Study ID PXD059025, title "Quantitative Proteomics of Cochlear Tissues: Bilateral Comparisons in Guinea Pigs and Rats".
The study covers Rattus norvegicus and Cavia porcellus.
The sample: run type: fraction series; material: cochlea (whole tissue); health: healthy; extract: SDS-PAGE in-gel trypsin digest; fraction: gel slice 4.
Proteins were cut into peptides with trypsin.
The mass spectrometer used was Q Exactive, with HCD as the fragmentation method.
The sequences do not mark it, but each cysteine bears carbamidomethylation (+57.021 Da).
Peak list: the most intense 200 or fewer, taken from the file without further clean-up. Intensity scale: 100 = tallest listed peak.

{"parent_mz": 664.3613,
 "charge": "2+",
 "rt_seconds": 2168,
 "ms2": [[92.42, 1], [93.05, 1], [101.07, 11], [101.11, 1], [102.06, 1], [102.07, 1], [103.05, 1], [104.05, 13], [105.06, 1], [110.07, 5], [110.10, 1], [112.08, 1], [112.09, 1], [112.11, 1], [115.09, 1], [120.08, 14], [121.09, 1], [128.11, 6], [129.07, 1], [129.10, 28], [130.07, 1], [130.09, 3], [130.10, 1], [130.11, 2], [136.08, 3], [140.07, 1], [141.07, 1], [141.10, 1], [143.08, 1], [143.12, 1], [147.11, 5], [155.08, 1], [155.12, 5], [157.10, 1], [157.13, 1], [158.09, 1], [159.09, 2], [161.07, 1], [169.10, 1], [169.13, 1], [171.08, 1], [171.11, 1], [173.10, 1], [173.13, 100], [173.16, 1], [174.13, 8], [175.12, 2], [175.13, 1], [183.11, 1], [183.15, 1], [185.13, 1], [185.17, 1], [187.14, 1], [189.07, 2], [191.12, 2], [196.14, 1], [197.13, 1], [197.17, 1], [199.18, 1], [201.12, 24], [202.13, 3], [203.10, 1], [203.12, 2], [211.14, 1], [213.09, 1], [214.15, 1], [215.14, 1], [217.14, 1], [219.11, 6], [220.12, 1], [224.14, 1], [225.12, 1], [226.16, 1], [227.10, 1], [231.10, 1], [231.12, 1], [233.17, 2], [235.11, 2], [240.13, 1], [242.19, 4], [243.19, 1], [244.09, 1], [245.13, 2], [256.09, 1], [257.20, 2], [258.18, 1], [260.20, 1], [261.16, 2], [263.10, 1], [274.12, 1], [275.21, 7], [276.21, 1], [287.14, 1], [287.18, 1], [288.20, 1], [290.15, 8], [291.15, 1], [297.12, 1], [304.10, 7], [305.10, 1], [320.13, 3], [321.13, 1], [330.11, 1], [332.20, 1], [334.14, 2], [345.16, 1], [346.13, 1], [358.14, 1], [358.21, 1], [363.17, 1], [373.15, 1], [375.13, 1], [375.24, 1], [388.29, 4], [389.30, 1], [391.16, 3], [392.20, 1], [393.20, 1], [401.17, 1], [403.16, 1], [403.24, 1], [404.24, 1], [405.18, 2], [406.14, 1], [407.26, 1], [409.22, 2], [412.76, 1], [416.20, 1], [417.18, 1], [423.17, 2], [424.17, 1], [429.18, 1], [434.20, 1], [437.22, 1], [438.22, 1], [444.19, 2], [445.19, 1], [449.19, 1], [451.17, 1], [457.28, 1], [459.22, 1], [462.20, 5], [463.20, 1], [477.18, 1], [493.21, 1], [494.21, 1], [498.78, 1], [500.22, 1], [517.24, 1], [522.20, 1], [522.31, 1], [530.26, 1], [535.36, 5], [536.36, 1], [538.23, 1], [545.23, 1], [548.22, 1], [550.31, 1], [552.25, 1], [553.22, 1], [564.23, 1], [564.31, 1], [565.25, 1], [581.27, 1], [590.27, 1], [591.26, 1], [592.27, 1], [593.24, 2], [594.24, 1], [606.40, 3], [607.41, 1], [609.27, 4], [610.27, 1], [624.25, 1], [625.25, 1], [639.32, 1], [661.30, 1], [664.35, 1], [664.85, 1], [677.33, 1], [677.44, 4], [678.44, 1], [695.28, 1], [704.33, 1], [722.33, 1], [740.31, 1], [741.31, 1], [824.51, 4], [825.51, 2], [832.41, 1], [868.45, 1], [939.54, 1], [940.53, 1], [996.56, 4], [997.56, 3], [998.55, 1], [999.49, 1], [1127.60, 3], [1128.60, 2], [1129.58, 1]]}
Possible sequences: {"TVMGDFAAFLKK": "99%"}
Molecular formula: C62H98N14O16S
Calculated monoisotopic mass: 1326.7006 Da
Cleavages seen: 10 of 11
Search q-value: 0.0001
Precursor neutral mass: 1326.708 Da
Order taken from the database: T1-V2
Fragment matches:
- 101.11: immonium K
- 104.05: immonium M
- 105.06: immonium M M+1
- 115.09: internal-AA-CO
- 120.08: immonium F
- 121.09: immonium F M+1
- 129.10: y1-H2O
- 130.09: y1-NH3
- 143.08: internal-AA
- 147.11: y1
- 161.07: internal-MG-CO
- 173.13: a2
- 174.13: a2 M+1
- 175.13: a2 M+2
- 183.11: b2-H2O
- 189.07: internal-MG
- 191.12: internal-FA-CO
- 201.12: b2
- 202.13: b2 M+1
- 203.12: internal-VM-CO
- 219.11: internal-FA
- 220.12: internal-FA M+1
- 231.12: internal-VM
- 233.17: internal-FL-CO
- 235.11: internal-DF-CO
- 242.19: internal-LK
- 243.19: internal-LK M+1
- 257.20: y2-H2O
- 258.18: y2-NH3
- 261.16: internal-FL
- 263.10: internal-DF
- 275.21: y2
- 276.21: y2 M+1
- 290.15: internal-FAA
- 291.15: internal-FAA M+1
- 304.10: internal-MGD
- 305.10: internal-MGD M+1
- 320.13: internal-GDF
- 321.13: internal-GDF M+1
- 332.20: internal-AFL
- 334.14: internal-DFA
- 388.29: y3
- 389.30: y3 M+1
- 391.16: internal-GDFA
- 403.16: internal-VMGD
- 403.24: internal-AAFL
- 404.24: internal-AAFL M+1
- 405.18: internal-DFAA
- 412.76: y7^2+
- 437.22: internal-FAAF
- 438.22: internal-FAAF M+1
- 451.17: internal-MGDF
- 498.78: y9^2+
- 535.36: y4
- 536.36: y4 M+1
- 606.40: y5
- 607.41: y5 M+1
- 677.44: y6
- 678.44: y6 M+1
- 824.51: y7
- 825.51: y7 M+1
- 939.54: y8
- 996.56: y9
- 997.56: y9 M+1
- 1127.60: y10
- 1128.60: y10 M+1